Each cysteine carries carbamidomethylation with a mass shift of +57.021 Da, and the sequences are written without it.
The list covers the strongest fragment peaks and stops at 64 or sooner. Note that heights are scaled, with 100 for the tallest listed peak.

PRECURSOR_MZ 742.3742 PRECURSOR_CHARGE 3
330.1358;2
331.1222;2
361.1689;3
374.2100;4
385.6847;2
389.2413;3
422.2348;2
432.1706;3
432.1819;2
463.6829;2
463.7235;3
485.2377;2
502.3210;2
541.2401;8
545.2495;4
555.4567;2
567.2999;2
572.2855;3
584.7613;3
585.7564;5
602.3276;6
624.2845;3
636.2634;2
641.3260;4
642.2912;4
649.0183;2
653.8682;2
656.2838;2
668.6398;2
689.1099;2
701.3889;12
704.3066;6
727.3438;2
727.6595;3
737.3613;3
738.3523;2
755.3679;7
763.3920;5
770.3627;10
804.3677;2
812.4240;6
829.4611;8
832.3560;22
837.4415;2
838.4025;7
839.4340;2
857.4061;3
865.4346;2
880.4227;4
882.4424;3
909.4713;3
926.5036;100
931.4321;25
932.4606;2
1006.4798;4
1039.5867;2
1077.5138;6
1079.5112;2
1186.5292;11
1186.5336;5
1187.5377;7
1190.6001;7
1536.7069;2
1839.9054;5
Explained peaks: [(374.2100, "y3 +AQR"), (602.3276, "y5 +DL"), (701.3889, "y6 +V"), (829.4611, "y7 +Q"), (926.5036, "y8 +P"), (1039.5867, "y9 +I"), (330.1358, "b3 +SNQ"), (642.2912, "b6 +SPQ"), (755.3679, "b7 +L"), (1186.5336, "b11"), (812.4240, "y7-NH3"), (909.4713, "y8-NH3"), (624.2845, "b6-H2O"), (737.3613, "b7-H2O"), (738.3523, "b7-NH3"), (838.4025, "b8-H2O"), (331.1222, "int(SNE)"), (432.1706, "int(TSNE)"), (641.3260, "int(PQLTSN)"), (1187.5377, "b11 M+1")]
Peptide call: SNQSPQLTSNEIPQVDLAQR [highly likely, 90%]
Modifications: none; Calculated monoisotopic mass: 2224.1084 Da; Cleavages seen: 9 of 19; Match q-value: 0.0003; Measured neutral mass: 2224.101 Da

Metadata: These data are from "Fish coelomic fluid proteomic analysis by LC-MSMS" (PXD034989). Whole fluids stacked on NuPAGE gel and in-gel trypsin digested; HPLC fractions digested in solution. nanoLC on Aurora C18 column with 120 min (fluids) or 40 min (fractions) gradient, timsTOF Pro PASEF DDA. The digest was prepared with trypsin. The peptides were measured on timsTOF Pro.